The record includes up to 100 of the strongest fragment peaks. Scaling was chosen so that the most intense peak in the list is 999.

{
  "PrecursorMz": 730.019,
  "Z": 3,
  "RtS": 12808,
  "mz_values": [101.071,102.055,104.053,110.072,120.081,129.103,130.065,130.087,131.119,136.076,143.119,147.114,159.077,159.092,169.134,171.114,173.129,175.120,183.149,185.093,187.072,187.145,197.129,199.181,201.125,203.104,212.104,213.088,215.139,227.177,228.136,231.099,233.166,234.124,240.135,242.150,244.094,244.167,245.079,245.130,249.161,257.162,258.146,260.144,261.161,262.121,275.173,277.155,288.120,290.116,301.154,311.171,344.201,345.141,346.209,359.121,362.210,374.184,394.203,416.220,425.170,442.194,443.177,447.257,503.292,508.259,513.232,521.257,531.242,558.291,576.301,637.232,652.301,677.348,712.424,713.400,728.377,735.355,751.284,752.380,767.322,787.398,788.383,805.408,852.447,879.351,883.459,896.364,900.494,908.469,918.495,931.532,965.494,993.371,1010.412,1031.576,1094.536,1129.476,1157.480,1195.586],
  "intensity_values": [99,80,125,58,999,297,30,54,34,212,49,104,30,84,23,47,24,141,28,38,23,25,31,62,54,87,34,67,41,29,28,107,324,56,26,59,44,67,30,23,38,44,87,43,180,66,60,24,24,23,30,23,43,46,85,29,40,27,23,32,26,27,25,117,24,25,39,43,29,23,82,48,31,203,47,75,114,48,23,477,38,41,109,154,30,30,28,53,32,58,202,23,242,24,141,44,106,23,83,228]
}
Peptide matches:
1) MKNFMDENFLLQTETAQK [0.99]
PTMs: none
Chemical formula: C95H150N24O31S2
Share of listed intensity explained: 46%
Bond coverage: 16 of 17
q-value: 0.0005
Neutral mass: 2187.035 Da
Stretches of unproven order: M1-K2
Peak assignments: immonium Q (101.071); immonium E (102.055); immonium M (104.053); immonium F (120.081); y1-H2O+ (129.103); y1-NH3+ (130.087); y1+ (147.114); y2-H2O+ (257.162); y2-NH3+ (258.146); b2+ (260.144); y2+ (275.173); int(TAQ) (301.154); y3+ (346.209); int(DEN) (359.121); b3+ (374.184); y7-H2O++ (394.203); y4+ (447.257); b4+ (521.257); y5-H2O+ (558.291); y5+ (576.301); b5+ (652.301); y6+ (677.348); b6+ (767.322); y7-H2O+ (787.398); y7-NH3+ (788.383); y7+ (805.408); b7+ (896.364); y8+ (918.495); b8+ (1010.412); y9+ (1031.576); p++ (1094.536); b9+ (1157.480)

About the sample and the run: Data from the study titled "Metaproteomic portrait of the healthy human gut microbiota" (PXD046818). Conditions of this sample: organism: human gut metagenome; material: feces; clinical group: healthy. Proteins were subjected to digestion with trypsin. Instrument: orbitrap, HCD.